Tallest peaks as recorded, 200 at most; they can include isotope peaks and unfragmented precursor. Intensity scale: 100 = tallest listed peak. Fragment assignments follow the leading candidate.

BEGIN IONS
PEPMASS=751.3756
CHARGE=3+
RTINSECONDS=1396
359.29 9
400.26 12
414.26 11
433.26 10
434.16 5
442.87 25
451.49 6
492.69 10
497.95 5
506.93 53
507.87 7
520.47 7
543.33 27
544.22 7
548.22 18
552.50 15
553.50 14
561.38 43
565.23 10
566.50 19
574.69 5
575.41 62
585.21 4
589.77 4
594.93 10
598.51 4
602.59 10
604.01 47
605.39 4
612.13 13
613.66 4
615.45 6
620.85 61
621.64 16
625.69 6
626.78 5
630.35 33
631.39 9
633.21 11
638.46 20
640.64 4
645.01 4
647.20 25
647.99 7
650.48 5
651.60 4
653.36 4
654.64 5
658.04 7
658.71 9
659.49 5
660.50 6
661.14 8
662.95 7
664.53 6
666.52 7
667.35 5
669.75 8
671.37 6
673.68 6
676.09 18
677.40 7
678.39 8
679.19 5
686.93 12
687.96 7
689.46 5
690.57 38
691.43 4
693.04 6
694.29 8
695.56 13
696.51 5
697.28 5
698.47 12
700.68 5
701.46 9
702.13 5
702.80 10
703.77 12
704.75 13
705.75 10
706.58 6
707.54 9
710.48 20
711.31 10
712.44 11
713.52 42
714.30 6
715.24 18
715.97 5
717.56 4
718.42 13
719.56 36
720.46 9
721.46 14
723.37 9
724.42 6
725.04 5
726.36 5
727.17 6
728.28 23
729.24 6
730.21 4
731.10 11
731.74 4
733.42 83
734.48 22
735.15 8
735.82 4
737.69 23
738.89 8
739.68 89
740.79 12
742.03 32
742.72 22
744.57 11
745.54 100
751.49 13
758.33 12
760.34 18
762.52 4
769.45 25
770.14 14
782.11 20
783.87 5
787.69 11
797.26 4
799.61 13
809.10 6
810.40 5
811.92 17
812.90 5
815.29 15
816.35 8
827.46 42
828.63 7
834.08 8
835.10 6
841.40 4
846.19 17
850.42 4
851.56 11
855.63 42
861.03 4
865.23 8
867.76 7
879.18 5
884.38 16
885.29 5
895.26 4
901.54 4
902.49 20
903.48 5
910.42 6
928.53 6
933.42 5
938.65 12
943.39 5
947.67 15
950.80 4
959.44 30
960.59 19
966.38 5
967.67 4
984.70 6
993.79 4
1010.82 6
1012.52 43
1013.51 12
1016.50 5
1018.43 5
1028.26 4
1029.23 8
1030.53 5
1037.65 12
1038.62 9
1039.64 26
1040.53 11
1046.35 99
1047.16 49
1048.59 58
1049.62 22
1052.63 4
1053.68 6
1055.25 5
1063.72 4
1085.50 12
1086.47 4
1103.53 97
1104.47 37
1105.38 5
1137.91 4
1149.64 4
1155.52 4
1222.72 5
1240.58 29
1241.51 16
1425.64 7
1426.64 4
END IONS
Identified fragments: 359.29 [y3] | 543.33 [y5] | 630.35 [y6] | 758.33 [y7] | 815.29 [y8] | 902.49 [y9] | 959.44 [y10] | 1103.53 [y12] | 552.50 [y12^2] | 1240.58 [y13] | 620.85 [y13^2] | 1425.64 [y15] | 713.52 [y15^2] | 782.11 [y16^2] | 433.26 [b1] | 690.57 [b4] | 827.46 [b5] | 1012.52 [b7] | 506.93 [b7^2] | 1149.64 [b8] | 575.41 [b8^2] | 604.01 [b9^2] | 719.56 [b12^2] | 811.92 [b14^2] | 855.63 [b15^2] | 947.67 [b17^2] | 1039.64 [b19^2] | 938.65 [b17-H2O^2] | 605.39 [a3] | 414.26 [b5^2 or y13^3] | 745.54 [precursor-H2O^3] | 544.22 [y5+i] | 631.39 [y6+i] | 691.43 [b4+i] | 816.35 [y8+i] | 828.63 [b5+i] | 903.48 [y9+i] | 960.59 [y10+i] | 1013.51 [b7+i] | 1104.47 [y12+i] | 1241.51 [y13+i] | 1426.64 [y15+i]
Possible identities:
1) [TMTpro]-QSLGHGQHGSGSGQSPSPSR	99%
Monoisotopic mass: 2251.1015 Da
Error: +1.6 ppm
Explained intensity: 39%
Bonds covered: 14 of 19
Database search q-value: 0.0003
Protein match: Hornerin (HRNR, Q86YZ3)
Taxon: Homo sapiens
Observed mass: 2251.105 Da
Order not shown by the fragments: S2-G4, G6-Q7, P16-S17, P18-S19

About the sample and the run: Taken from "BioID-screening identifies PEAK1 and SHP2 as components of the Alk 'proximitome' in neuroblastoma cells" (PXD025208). The sample comes from Homo sapiens. Conditions of this sample: strain: neuroblastoma cell line expressing inducible ALK-BirA*; material: cells; extract: streptavidin pull-down of biotinylated proteins. Proteolysis was carried out with trypsin. Mass spectrometer Orbitrap Fusion Lumos, fragmentation CID. The fragment scans are low resolution (about ±0.5 m/z).